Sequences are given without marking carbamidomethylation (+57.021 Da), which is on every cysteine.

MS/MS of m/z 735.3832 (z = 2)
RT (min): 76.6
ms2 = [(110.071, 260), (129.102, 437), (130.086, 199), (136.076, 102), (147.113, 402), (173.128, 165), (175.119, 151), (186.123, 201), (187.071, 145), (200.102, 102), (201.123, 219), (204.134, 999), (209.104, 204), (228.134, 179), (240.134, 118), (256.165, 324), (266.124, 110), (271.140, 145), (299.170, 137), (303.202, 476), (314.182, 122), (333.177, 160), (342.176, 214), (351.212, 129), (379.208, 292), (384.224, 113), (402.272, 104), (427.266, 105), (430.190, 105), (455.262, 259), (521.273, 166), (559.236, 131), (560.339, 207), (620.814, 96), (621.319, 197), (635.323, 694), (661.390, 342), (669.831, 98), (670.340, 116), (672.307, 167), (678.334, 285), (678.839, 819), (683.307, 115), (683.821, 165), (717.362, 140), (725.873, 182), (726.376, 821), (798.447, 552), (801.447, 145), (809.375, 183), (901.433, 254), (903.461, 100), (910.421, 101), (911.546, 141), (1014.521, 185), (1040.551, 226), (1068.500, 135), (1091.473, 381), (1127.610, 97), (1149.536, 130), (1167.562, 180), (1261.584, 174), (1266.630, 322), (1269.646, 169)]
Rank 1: LSGGDQ(deam)LHTGTVVGK [firm]
Mods: deamidation on Q6
Chemical formula: C62H104N18O23
Precursor neutral mass: 1468.752 Da
Residues the ladder does not order: G3-D5, G10-T11
Marked peaks: 110.071: H immonium, 129.102: y1-H2O+, 130.086: y1-NH3+, 147.113: y1+, 173.128: a2+, 186.123: y2-H2O+, 201.123: b2+, 204.134: y2+, 240.134: b3-H2O+, 256.165: int. VVG, 303.202: y3+, 402.272: y4+, 430.190: b5+, 559.236: b6+, 560.339: y6+, 635.323: y13++, 661.390: y7+, 669.831: y14-H2O++, 678.839: y14++, 726.376: precursor-H2O++, 798.447: y8+, 809.375: b8+, 910.421: b9+, 1068.500: b11+, 1167.562: b12+, 1266.630: b13+, 1269.646: y13+

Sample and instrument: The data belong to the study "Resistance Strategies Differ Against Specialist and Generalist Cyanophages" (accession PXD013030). Recorded for this sample: organism: Synechococcus; treatment: cyanophage infection. The digestion used trypsin. Acquired on Q Exactive with HCD.